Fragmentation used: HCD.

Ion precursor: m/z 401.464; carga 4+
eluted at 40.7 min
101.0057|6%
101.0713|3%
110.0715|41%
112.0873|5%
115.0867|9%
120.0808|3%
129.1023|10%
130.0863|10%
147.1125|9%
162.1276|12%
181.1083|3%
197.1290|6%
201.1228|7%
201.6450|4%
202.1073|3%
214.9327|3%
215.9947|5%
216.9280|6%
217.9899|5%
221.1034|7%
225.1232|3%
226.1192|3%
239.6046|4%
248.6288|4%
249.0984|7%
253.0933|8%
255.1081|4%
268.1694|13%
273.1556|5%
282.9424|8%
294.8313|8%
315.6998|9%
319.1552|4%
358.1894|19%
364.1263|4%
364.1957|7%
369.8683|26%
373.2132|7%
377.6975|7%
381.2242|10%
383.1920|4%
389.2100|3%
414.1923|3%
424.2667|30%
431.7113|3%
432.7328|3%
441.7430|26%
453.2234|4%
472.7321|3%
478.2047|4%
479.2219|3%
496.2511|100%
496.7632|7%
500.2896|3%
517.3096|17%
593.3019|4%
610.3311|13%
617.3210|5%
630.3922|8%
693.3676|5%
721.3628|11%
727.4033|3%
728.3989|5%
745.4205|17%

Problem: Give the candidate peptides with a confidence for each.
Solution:
  (-17.03)-QLRDPQHDLDRVK [99%]

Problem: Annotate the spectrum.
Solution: imm Q (101.0713), imm H (110.0715), imm R-NH3 (112.0873), y1-H2O (129.1023), y1-NH3 (130.0863), y1 (147.1125), a2 (197.1290), y3(2+) (201.6450), b2 (225.1232), internal PQ (226.1192), b4(2+) (248.6288), internal HD (253.0933), y7(3+) (294.8313), y5(2+) (315.6998), b3-NH3 (364.1957), y9(3+) (369.8683), y6(2+) (373.2132), b3 (381.2242), y7-H2O(2+) (432.7328), y7(2+) (441.7430), b11(3+) (453.2234), internal DPQH (478.2047), b4-NH3 (479.2219), b4 (496.2511), y8-H2O(2+) (496.7632), y4 (517.3096), b5 (593.3019), y5 (630.3922), a6 (693.3676), b6 (721.3628), y6-H2O (727.4033), y6-NH3 (728.3989), y6 (745.4205)